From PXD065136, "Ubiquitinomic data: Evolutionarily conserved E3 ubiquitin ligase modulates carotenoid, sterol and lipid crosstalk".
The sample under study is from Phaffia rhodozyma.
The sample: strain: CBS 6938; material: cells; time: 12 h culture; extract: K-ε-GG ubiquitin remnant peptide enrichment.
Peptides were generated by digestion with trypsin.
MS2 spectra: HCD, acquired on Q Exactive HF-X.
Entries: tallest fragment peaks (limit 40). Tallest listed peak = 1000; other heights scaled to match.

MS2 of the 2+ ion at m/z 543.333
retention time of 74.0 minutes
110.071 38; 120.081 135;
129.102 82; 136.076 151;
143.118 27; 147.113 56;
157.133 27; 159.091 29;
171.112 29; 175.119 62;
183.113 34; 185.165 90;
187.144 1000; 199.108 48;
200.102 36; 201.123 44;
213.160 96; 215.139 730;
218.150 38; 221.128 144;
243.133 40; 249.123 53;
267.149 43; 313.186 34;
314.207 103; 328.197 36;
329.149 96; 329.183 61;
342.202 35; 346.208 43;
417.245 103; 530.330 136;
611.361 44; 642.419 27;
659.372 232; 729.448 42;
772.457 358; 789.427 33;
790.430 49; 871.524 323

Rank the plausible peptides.
TLVLELAQAK, probability 0.99

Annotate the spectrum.
y1 +K (147.113); y2 +A (218.150); y3 +Q (346.208); y4 +A (417.245); y5 +L (530.330); y6 +E (659.372); y7 +L (772.457); y8 +V (871.524); b2 +TL (215.139); b3 +V (314.207); y1-H2O (129.102); y2-NH3 (201.123); y3-H2O (328.197); y3-NH3 (329.183); a2 (187.144); internal-LV-CO (185.165); internal-AQ (200.102); internal-LV (213.160); internal-LE (243.133); internal-LAQ (313.186); internal-VLE (342.202)

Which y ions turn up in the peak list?
y1, y2, y3, y4, y5, y6, y7 and y8.

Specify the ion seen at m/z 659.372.
At m/z 659.372: y6, corresponding to the last 6 residues (ELAQAK), charge 1+.